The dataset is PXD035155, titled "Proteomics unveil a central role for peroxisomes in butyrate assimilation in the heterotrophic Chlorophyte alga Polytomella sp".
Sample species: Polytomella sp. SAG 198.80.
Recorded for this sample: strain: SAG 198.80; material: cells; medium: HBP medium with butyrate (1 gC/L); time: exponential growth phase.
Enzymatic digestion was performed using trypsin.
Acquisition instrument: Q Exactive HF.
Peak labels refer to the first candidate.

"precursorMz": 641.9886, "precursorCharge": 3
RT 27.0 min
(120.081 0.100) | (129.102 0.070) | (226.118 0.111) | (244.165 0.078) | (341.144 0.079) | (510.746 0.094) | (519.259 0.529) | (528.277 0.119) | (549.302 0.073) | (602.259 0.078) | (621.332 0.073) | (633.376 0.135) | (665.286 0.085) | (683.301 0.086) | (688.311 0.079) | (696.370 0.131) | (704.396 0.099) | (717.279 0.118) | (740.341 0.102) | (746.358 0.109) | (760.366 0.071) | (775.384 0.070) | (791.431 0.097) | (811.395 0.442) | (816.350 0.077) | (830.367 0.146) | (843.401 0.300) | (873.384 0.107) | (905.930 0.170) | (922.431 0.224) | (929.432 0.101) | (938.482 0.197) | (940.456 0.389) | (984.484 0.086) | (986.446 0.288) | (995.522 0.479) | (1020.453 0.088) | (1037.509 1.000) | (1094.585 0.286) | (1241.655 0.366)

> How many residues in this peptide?
17 residues in total.

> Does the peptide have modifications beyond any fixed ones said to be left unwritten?
Negative.

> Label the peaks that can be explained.
y9	995.52
y11	1241.66
b9	986.45
y10	1094.59
y16^2	905.93
b7	830.37
y5	633.38
b8	929.43
imm(F)	120.08
y6	704.40
y7	791.43
b6	683.30
b6-H2O	665.29
y2	244.17
y11^2	621.33
y14-NH3^2	775.38
y1-H2O	129.10

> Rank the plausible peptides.
1. LDETSHFVGFSAFNKPK [0.99]

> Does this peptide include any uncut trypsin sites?
There are none.

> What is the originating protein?
Uncharacterized protein (PPAR00522_LOCUS14485, A0A7S0VCA6, Polytomella parva), residues 116 to 132.